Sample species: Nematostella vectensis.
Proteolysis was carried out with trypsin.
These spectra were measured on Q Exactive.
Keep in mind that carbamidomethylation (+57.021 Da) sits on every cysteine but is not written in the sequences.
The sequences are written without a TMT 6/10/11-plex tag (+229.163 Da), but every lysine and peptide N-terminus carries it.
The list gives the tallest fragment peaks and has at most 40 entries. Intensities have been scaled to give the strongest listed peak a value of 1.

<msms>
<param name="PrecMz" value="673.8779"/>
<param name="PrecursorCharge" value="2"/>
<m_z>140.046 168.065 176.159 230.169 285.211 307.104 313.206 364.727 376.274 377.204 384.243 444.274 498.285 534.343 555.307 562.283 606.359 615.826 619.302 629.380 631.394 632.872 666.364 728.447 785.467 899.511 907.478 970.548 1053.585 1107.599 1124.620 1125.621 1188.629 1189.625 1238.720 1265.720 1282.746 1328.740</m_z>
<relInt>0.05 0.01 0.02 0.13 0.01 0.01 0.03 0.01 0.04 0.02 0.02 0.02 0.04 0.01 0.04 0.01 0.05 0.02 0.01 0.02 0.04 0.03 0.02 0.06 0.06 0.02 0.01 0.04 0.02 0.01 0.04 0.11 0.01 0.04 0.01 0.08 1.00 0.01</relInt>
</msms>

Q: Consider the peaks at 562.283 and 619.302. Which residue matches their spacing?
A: The separation is 57.019, consistent with glycine (G) at residue mass 57.021.

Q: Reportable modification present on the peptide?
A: Yes, oxidation on M1.

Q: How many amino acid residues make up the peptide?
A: The peptide is 9 residues long.

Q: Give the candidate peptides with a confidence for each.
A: M(ox)ANGPPGTK
Reliability: 0.99
Not ruled out: n/a

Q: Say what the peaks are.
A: y1 376.274 | y3 534.343 | y4 631.394 | y5 728.447 | y5++ 364.727 | y6 785.467 | y7 899.511 | y8 970.548 | b1 377.204 | b3 562.283 | b4 619.302 | b2-CH4SO 384.243 | b3-CH4SO 498.285 | b4-CH4SO 555.307 | b8-CH4SO 907.478 | tag ion 230.169

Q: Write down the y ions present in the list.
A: y1, y3, y4, y5, y6, y7 and y8.